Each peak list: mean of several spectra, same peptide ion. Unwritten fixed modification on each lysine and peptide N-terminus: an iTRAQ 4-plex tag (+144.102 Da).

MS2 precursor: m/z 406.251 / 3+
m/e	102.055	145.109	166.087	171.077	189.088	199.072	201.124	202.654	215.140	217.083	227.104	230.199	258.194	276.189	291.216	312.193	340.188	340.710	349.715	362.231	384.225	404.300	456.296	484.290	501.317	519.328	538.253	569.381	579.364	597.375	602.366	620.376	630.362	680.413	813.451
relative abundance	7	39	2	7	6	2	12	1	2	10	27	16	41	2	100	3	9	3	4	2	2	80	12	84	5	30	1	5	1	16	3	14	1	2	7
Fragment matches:
291.216,y1
404.300,y2
202.654,y2++
519.328,y3
620.376,y4
258.194,b1
484.290,b3
597.375,b4
813.451,b6
501.317,y3-H2O
602.366,y4-H2O
579.364,b4-H2O
680.413,b5-H2O
230.199,a1
456.296,a3
569.381,a4
189.088,int. TD-CO
199.072,int. TD-H2O
215.140,int. IT
217.083,int. TD
227.104,int. PE
340.188,int. PEI
102.055,imm. E
145.109,intact tag
Candidates, best first:
1) LPEITDLK (confident, 99%)
Mods: only the fixed ones | Molecular formula: C50[13C]6H97N11[15N]2O16 | Monoisotopic mass: 1215.7318 Da | Explained intensity: 93% | Bonds covered: 6 of 7 | Stretches of unproven order: P2-E3

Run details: Source species: Plasmodium falciparum. Precursors were fragmented using HCD.